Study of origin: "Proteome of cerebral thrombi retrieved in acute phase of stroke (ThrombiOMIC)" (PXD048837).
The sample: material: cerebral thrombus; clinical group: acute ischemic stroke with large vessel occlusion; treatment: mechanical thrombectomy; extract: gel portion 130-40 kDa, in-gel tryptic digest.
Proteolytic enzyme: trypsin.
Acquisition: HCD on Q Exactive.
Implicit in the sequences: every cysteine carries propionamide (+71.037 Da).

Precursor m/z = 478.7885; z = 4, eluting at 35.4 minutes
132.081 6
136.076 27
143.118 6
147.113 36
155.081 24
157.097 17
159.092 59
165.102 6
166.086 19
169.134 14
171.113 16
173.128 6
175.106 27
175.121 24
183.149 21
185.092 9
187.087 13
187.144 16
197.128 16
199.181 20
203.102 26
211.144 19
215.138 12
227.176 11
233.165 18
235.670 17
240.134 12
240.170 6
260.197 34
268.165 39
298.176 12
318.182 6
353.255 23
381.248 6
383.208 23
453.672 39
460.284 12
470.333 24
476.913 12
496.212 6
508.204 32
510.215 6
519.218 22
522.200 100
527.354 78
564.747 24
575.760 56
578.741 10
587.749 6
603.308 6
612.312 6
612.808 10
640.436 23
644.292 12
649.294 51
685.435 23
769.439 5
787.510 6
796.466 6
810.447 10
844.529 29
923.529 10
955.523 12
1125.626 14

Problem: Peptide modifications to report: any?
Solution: No, there is none to report.

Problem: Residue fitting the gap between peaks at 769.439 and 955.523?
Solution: For a gap of 186.084, the match is tryptophan (W), with residue mass 186.079.

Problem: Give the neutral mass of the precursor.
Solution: 1911.125 Da, from (m/z − 1.00728) × 4.

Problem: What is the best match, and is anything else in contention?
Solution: TTIEKPVWLGFLGPIIK
Estimated confidence: secure
Other candidates: nothing close

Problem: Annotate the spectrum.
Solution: 147.113 is y1; 159.092 is immonium W; 175.106 is a2; 185.092 is b2-H2O; 187.144 is y3²⁺; 203.102 is b2; 235.670 is y4²⁺; 260.197 is y2; 268.165 is int LGP; 298.176 is b3-H2O; 318.182 is int LGF; 381.248 is int LGPI; 383.208 is int PVW; 470.333 is y4; 527.354 is y5; 640.436 is y6; 769.439 is b7; 787.510 is y7; 844.529 is y8; 955.523 is b8; 1125.626 is b10

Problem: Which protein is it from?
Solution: Ceruloplasmin (CP, P00450), residues 82 to 98.

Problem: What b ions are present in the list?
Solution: b2, b7, b8 and b10.

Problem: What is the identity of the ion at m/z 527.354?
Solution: m/z: 527.354 | Ion: y5 | Description: the last 5 residues (GPIIK), charge 1+